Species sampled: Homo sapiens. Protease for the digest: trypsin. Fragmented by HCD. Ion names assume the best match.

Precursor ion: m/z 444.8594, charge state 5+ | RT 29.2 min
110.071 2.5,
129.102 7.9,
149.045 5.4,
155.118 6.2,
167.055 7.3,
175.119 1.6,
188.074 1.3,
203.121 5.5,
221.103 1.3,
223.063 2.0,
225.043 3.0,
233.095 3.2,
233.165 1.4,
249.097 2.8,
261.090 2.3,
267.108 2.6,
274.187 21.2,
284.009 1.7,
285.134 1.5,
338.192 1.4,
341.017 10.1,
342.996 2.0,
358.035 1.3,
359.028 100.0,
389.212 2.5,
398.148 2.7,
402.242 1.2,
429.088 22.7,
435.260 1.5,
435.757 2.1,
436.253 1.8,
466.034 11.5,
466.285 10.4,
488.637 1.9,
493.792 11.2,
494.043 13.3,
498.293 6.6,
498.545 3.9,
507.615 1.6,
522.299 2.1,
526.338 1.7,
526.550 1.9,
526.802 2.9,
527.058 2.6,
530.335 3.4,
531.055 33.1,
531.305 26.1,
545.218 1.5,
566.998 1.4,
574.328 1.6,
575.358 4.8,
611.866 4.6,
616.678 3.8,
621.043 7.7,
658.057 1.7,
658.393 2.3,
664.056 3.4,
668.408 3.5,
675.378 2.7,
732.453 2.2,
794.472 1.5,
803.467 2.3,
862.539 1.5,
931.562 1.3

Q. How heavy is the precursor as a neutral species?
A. First m/z − 1.00728, then × 5: 2219.261 Da.

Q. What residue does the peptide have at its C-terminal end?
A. That is arginine (R).

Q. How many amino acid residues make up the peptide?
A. Residues: 18.

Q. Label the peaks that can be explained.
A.
175.119: y1 +R
274.187: y2 +V
389.212: y3 +D
574.328: y5 +GK
675.378: y6 +T
338.192: y6^2
803.467: y7 +K
402.242: y7^2
931.562: y8 +K
466.285: y8^2
530.335: y9^2 +K
611.866: y10^2 +Y
668.408: y11^2 +L
732.453: y12^2 +K
488.637: y12^3
526.338: y13^3 +I
862.539: y14^2 +F
575.358: y14^3
621.043: y15^3 +H
664.056: y16^3 +E
203.121: a2
398.148: internal MEH
545.218: internal MEHF
110.071: imm. H

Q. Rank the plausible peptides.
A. VMEHFIKLYKKKTGKDVR (99%)

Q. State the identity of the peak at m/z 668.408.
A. That peak, m/z 668.408, is y11^2: the last 11 residues (LYKKKTGKDVR), charge 2+.